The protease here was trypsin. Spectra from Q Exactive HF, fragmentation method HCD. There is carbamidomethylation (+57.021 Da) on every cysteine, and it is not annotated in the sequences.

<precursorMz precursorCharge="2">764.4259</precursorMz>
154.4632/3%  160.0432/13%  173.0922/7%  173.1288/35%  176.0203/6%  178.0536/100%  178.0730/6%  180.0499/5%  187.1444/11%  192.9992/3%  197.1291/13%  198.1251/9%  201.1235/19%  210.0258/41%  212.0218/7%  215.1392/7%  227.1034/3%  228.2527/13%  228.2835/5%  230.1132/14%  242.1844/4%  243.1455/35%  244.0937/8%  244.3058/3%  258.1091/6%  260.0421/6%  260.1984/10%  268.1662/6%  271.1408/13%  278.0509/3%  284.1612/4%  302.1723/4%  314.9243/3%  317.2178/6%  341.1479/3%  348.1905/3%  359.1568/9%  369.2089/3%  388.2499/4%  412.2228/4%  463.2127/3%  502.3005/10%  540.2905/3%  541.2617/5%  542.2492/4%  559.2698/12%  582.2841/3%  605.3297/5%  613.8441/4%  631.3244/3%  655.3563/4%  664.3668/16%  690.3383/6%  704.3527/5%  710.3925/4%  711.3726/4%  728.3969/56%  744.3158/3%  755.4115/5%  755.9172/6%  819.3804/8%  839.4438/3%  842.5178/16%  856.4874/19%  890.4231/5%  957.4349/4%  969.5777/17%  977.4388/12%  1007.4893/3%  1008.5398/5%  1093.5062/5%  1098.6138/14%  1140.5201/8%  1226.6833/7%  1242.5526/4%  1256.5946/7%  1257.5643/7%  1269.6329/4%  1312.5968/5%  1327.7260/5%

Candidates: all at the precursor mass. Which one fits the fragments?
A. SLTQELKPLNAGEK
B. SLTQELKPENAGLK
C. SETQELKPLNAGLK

It's B: SLTQELKPENAGLK.

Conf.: confident, 99%
Fragment ions:
- 173.1288: a2
- 201.1235: b2
- 260.1984: y2
- 284.1612: b3-H2O
- 302.1723: b3
- 317.2178: y3
- 341.1479: int PEN
- 359.1568: int TQE
- 412.2228: b4-H2O
- 502.3005: y5
- 541.2617: b5-H2O
- 542.2492: b5-NH3
- 559.2698: b5
- 605.3297: y11-NH3++
- 613.8441: y11++
- 655.3563: y12-H2O++
- 664.3668: y12++
- 710.3925: y7-H2O
- 711.3726: y7-NH3
- 728.3969: y7
- 755.4115: prec-H2O++
- 755.9172: prec-NH3++
- 856.4874: y8
- 969.5777: y9
- 1008.5398: b9-H2O
- 1098.6138: y10
- 1226.6833: y11
- 1327.7260: y12